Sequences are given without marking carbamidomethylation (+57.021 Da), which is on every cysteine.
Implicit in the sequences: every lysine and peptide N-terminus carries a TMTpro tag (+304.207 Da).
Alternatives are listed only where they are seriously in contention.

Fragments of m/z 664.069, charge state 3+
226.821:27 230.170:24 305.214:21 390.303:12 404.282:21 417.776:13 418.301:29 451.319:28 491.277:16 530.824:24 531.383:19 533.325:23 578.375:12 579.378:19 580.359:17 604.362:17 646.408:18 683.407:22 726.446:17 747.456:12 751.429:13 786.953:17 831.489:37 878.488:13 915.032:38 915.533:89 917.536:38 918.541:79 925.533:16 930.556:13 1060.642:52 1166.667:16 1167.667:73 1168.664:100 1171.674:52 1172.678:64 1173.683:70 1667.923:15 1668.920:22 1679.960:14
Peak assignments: 305.214 tag ion, 390.303 a1, 417.776 y5++, 418.301 b1, 530.824 y7++, 531.383 b2, 580.359 y8++, 786.953 y12++, 831.489 b5, 930.556 b6, 1060.642 y7
Top candidate: IINGEVPEGLKGR
Assignment confidence: 0.90
PTMs: only the fixed ones
Molecular formula: C76[13C]14H154N20[15N]4O25
Explained intensity: 21%
Backbone bonds with an ion: 5 of 12
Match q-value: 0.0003
Residues the ladder does not order: N3-E5, P7-E8, G9-R13

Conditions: The sample was digested using trypsin. Analysis was carried out on Orbitrap Fusion Lumos.